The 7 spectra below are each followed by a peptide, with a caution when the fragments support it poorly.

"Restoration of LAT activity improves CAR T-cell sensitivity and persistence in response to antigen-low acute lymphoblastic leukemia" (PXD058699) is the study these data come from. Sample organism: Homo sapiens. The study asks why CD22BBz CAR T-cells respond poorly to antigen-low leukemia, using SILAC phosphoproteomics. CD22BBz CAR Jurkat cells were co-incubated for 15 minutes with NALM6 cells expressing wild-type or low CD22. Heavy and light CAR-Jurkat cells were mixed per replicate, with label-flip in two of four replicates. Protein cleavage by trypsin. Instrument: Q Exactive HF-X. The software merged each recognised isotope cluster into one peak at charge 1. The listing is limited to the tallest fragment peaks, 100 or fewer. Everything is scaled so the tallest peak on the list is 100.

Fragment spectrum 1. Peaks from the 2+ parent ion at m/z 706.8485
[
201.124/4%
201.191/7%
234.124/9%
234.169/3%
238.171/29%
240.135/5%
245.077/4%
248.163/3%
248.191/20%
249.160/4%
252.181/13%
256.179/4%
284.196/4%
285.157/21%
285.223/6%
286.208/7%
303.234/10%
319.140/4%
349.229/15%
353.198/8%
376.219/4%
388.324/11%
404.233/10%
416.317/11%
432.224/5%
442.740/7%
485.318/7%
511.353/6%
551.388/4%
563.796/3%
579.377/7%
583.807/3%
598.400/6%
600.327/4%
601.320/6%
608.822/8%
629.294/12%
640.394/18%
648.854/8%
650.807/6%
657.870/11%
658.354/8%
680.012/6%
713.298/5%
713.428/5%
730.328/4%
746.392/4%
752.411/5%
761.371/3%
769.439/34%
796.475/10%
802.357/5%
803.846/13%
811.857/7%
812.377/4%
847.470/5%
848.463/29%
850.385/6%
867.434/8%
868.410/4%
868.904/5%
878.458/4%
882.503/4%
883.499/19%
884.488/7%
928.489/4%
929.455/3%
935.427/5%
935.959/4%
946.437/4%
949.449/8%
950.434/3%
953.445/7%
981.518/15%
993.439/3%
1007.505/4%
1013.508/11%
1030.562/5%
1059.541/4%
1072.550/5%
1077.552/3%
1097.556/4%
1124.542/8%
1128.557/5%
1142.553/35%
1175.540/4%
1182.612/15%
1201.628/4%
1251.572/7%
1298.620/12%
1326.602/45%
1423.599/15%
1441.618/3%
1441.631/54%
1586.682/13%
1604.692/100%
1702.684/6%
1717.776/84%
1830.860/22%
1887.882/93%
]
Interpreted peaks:
238.171,y2
285.157,b3
883.499,y8-H3PO4
657.870,p-H3PO4²⁺
796.475,y7-H3PO4
404.233,a4
353.198,y3
485.318,y4
884.488,y8-H3PO4 isotope
601.320,y11-H3PO4²⁺
598.400,y5
1030.562,y9-H3PO4
713.428,y6
432.224,b4
1128.557,y9
1201.628,y11-H3PO4
1175.540,b10
1077.552,b10-H3PO4
Putative peptide: IGNFST(ph)DIK(+4)DSK(+4)
Estimated probability: 0.70
Alternatives: IGNFS(ph)TDIK(+4)DSK(+4) (0.20)

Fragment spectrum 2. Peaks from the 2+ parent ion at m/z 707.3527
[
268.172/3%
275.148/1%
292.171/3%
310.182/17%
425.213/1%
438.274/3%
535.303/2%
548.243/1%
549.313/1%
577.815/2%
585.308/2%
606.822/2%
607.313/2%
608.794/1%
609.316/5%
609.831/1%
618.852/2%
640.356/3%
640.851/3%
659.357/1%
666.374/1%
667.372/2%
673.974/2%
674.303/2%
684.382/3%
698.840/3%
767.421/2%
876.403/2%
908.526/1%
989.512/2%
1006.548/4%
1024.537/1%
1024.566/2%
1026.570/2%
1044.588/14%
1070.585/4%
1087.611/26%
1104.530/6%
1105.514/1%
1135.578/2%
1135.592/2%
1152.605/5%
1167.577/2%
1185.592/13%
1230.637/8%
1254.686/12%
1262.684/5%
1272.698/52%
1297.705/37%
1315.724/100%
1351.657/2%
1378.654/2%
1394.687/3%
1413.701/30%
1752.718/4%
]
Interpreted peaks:
1413.701,p
1087.611,y9-H3PO4
310.182,y2
1185.592,y9
1104.530,b9
1006.548,b9-H3PO4
292.171,y2-H2O
684.382,y5
698.840,p-NH3²⁺
1167.577,y9-H2O
667.372,y5-NH3
989.512,b8
767.421,y6-H3PO4
1135.592,b10-H3PO4
608.794,b10-NH3²⁺
549.313,b5
666.374,y5-H2O
425.213,y3
Putative peptide: IDGTR(+6)T(ph)PR(+6)DER(+6)
Estimated probability: 0.99
Alternatives: none in contention
Formula: C34[13C]18H91N20O23P; Theoretical neutral mass: 1412.6907 Da; Precursor error: +0.1 ppm

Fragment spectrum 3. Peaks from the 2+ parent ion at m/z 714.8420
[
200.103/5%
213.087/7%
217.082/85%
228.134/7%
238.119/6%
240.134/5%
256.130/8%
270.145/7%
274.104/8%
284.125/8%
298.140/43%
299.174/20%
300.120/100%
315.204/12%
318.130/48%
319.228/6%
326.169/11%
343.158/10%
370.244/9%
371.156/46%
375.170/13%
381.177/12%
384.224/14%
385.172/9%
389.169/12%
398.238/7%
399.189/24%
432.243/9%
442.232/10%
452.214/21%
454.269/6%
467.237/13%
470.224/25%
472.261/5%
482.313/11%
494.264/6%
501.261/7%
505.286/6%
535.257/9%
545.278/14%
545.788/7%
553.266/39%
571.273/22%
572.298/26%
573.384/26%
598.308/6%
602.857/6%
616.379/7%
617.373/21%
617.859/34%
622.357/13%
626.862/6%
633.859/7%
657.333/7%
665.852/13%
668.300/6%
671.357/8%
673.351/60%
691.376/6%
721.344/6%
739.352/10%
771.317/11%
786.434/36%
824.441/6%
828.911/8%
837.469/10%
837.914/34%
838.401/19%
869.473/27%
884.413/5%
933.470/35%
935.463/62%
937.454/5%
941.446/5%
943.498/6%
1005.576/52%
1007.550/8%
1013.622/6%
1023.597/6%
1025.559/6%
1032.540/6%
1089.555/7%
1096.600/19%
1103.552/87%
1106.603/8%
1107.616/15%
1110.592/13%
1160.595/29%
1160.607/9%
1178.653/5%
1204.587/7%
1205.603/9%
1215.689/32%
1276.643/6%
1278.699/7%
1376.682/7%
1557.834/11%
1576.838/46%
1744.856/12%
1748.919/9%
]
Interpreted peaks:
673.351,y6-H3PO4
786.434,y7-H3PO4
933.470,y8-H3PO4
1160.595,y11-H3PO4
572.298,y5-H3PO4
299.174,b4
545.278,b6
665.852,p-H3PO4²⁺
467.237,y8-H3PO4²⁺
432.243,y3
370.244,a5
398.238,b5
1089.555,y10-H3PO4
501.261,y4-H3PO4
1032.540,y9-H3PO4
884.413,y7
Putative peptide: AVAGVM(ox)ITAS(ph)HNR(+6)
Estimated probability: 0.95
Alternatives: none in contention
Formula: C49[13C]6H96N19O21PS; Theoretical neutral mass: 1427.6688 Da; Precursor error: +0.5 ppm

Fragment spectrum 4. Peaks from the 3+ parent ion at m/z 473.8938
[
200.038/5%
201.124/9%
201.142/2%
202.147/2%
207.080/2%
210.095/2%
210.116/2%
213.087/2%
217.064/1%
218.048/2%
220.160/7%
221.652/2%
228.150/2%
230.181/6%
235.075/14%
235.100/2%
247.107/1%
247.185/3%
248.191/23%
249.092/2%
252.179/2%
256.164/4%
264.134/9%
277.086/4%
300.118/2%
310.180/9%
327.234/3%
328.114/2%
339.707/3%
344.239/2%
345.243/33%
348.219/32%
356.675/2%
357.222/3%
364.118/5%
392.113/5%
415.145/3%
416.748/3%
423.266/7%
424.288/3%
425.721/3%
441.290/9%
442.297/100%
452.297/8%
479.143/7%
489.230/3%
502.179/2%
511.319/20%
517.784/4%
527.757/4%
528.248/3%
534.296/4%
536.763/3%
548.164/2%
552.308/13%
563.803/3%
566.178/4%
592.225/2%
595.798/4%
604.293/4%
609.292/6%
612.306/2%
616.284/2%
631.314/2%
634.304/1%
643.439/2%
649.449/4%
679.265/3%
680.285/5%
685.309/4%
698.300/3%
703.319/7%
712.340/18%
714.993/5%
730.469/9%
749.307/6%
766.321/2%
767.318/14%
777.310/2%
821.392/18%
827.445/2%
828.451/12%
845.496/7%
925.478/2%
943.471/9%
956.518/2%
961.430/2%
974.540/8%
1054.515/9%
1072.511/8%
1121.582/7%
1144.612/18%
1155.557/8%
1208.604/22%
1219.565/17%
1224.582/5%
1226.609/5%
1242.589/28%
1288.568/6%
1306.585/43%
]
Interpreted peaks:
442.297,y4
1306.585,y11
345.243,y3
1242.589,y11-CH4SO
248.191,y2
1208.604,y11-H3PO4
511.319,y5-H3PO4
1219.565,y10
235.075,internal-SM(ox)
828.451,y7
943.471,y8
730.469,y7-H3PO4
1054.515,y9-H2O
201.124,b2
974.540,y9-H3PO4
1155.557,y10-CH4SO
1072.511,y9
1121.582,y10-H3PO4
845.496,y8-H3PO4
479.143,internal-SM(ox)ED
220.160,internal-SK(+4)
230.181,y2-H2O
1288.568,y11-H2O
609.292,y5
392.113,internal-M(ox)ED
364.118,internal-SM(ox)E
277.086,internal-M(ox)E
256.164,y5-H3PO4²⁺
527.757,y9-H2O²⁺
489.230,b9-H3PO4²⁺
536.763,y9²⁺
424.288,y4-H2O
327.234,y3-H2O
679.265,b6
528.248,y9-NH3²⁺
502.179,internal-DSK(+4)S(ph)
643.439,y6-H3PO4
249.092,internal-M(ox)E-CO
592.225,b5
202.147,internal-SK(+4)-H2O
207.080,internal-SM(ox)-CO
221.652,y4²⁺
925.478,y8-H2O
217.064,internal-SM(ox)-H2O
Putative peptide: LSM(ox)EDSK(+4)S(ph)PPPK(+4)
Estimated probability: 0.99
Alternatives: none in contention
Formula: C56H87[2H]8N14O24PS; Theoretical neutral mass: 1418.6604 Da; Precursor error: -0.6 ppm

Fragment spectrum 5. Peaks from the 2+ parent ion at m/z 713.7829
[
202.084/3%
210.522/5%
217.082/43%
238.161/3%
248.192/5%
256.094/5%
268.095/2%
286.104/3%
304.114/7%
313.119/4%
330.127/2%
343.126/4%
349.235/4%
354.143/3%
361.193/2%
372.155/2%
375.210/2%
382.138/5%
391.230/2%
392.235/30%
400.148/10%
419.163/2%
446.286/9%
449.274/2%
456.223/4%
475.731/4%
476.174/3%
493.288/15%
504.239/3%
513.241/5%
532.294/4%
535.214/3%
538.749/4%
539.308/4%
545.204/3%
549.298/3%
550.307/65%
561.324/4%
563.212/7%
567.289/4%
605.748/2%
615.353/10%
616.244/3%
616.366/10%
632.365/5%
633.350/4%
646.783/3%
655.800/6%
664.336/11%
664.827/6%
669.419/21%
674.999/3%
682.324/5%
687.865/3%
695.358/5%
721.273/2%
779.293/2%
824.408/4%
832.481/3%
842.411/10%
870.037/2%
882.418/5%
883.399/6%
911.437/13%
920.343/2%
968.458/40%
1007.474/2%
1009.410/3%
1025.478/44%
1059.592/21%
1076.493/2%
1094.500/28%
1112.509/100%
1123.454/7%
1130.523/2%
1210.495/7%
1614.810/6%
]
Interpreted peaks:
1112.509,y12-H3PO4
550.307,y6
1025.478,y11-H3PO4
217.082,b2
968.458,y10-H3PO4
392.235,y4
493.288,y5
911.437,y9-H3PO4
842.411,y8
400.148,b5-H2O
1123.454,y11
1210.495,y12
304.114,b3
695.358,y7-H2O
513.241,y11-H3PO4²⁺
456.223,y9-H3PO4²⁺
532.294,y6-H2O
343.126,b4-H2O
824.408,y8-H2O
238.161,y2
1009.410,y9
286.104,b3-H2O
202.084,internal-SGG
779.293,b8-H3PO4
605.748,y12²⁺
375.210,y4-NH3
Putative peptide: SESGGS(ph)EYGTGPGR(+6)
Estimated probability: 0.99
Alternatives: none in contention
Formula: C47[13C]6H82N17O27P; Theoretical neutral mass: 1425.5505 Da; Precursor error: +0.5 ppm

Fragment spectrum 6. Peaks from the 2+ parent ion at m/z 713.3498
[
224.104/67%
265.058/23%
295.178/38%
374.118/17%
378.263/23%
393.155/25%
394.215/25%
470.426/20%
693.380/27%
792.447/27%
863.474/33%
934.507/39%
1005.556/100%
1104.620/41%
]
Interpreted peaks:
1005.556,y11
224.104,b3-H3PO4
1104.620,y12
934.507,y10
863.474,y9
693.380,y7
792.447,y8
394.215,b5-H3PO4
265.058,b2
378.263,y4
Putative peptide: S(ph)PGVAAAVAEDGGLK(+4)
Estimated probability: 0.99
Alternatives: none in contention
Formula: C57H93[2H]4N16O24P; Theoretical neutral mass: 1424.6850 Da; Precursor error: +0.0 ppm

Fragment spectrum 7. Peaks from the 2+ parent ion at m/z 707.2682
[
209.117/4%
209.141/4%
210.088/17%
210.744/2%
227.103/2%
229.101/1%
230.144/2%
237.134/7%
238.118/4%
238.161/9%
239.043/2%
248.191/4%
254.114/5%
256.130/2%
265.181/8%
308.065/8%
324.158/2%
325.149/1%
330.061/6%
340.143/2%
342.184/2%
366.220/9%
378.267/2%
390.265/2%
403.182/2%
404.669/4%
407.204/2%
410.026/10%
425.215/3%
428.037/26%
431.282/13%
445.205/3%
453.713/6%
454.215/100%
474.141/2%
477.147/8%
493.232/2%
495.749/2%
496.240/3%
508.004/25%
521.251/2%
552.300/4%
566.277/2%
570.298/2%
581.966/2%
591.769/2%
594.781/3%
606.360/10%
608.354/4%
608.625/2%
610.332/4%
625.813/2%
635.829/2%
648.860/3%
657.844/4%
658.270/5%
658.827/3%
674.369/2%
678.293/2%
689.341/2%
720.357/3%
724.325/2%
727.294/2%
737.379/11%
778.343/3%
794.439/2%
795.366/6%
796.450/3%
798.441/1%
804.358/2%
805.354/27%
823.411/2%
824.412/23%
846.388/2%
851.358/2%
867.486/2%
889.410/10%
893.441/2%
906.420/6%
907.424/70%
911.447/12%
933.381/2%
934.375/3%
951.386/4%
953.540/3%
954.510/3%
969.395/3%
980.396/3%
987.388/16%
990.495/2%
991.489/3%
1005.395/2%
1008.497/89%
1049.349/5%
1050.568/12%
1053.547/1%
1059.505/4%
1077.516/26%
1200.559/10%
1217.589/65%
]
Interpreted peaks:
1008.497,y9
1077.516,y10-H3PO4
824.412,y7
911.447,y8
737.379,y6
366.220,y3
238.161,y2
308.065,b3-H3PO4
552.300,y4
496.240,y9-NH3²⁺
720.357,y6-NH3
239.043,b2
495.749,y9-H2O²⁺
990.495,y9-H2O
893.441,y8-H2O
Putative peptide: S(ph)AS(ph)PSSQGWQGR(+6)
Estimated probability: 0.99
Alternatives: none in contention
Formula: C45[13C]6H80N18O25P2; Theoretical neutral mass: 1412.5219 Da; Precursor error: -0.0 ppm